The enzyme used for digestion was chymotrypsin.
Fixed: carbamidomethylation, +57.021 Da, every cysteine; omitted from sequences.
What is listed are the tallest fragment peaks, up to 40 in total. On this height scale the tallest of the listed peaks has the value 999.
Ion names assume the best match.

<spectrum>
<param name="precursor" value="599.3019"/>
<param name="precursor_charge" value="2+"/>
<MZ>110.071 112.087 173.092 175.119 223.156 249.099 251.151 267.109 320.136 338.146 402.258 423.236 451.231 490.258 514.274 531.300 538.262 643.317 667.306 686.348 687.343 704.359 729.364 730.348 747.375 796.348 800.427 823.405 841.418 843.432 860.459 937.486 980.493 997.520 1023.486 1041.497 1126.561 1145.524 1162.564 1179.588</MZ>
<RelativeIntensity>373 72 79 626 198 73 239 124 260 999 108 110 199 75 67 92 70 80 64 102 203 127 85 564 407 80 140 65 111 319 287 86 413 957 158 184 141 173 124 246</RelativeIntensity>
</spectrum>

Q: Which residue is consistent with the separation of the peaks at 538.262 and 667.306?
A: The separation is 129.044, consistent with glutamate (E) at residue mass 129.043.

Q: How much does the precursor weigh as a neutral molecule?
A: With 1.00728 as the proton mass, (m/z − 1.00728) × 2 = 1196.589 Da.

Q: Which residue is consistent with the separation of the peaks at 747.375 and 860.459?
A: The distance between the peaks is 113.084, which fits the residue mass of leucine or isoleucine (L/I), 113.084.

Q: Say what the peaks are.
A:
175.119  y1 +R
402.258  y3 +AR
531.300  y4 +E
747.375  y6 +SE
860.459  y7 +L
997.520  y8 +H
1126.561  y9 +E
338.146  b3 +AEH
451.231  b4 +L
538.262  b5 +S
667.306  b6 +E
796.348  b7 +E
1023.486  b9 +AR
514.274  y4-NH3
643.317  y5-NH3
729.364  y6-H2O
730.348  y6-NH3
843.432  y7-NH3
980.493  y8-NH3
490.258  y8-H2O++
320.136  b3-H2O
173.092  a2
423.236  a4
223.156  internal HL-CO
249.099  internal EH-H2O
251.151  internal HL
267.109  internal EH
110.071  imm H
112.087  imm R-NH3

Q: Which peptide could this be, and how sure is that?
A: AEHLSEEARR, 99%